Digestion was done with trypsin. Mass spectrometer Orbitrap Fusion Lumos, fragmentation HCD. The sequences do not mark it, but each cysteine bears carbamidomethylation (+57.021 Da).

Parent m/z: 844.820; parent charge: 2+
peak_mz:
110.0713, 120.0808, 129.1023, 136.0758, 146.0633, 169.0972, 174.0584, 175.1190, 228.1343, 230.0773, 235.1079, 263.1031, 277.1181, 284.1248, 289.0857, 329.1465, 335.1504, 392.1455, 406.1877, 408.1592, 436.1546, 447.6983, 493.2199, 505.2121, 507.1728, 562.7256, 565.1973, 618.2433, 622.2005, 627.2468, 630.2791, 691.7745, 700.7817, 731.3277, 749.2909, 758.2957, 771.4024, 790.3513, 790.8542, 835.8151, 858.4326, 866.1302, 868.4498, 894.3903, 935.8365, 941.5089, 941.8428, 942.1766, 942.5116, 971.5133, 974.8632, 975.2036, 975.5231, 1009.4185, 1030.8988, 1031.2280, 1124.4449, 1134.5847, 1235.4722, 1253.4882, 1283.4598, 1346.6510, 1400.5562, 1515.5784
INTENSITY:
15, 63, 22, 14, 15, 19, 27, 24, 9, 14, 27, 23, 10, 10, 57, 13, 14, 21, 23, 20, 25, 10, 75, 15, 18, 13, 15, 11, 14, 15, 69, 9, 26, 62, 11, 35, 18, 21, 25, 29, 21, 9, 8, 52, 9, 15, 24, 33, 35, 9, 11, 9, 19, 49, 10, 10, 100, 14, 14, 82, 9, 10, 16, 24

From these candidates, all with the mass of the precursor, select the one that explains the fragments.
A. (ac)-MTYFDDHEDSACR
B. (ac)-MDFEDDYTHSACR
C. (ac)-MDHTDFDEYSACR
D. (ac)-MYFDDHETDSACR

Option B.

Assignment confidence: 0.99
Peaks accounted for:
| m/z | ion |
|---|---|
| 175.12 | y1 |
| 335.15 | y2 |
| 406.19 | y3 |
| 493.22 | y4 |
| 630.28 | y5 |
| 731.33 | y6 |
| 894.39 | y7 |
| 447.70 | y7^2 |
| 1009.42 | y8 |
| 505.21 | y8^2 |
| 1124.44 | y9 |
| 562.73 | y9^2 |
| 1253.49 | y10 |
| 627.25 | y10^2 |
| 1400.56 | y11 |
| 700.78 | y11^2 |
| 1515.58 | y12 |
| 758.30 | y12^2 |
| 174.06 | b1 |
| 289.09 | b2 |
| 436.15 | b3 |
| 565.20 | b4 |
| 1283.46 | b10 |
| 1235.47 | y10-18 |
| 618.24 | y10-18^2 |
| 691.77 | y11-18^2 |
| 749.29 | y12-18^2 |
| 146.06 | a1 |
| 408.16 | a3 |
| 835.82 | prec-18^2 |
| 235.11 | DF-28 internal |
| 263.10 | DF internal |
| 277.12 | FE internal |
| 392.15 | DFE internal |
| 507.17 | DFED internal |
| 110.07 | immonium H |
| 120.08 | immonium F |
| 136.08 | immonium Y |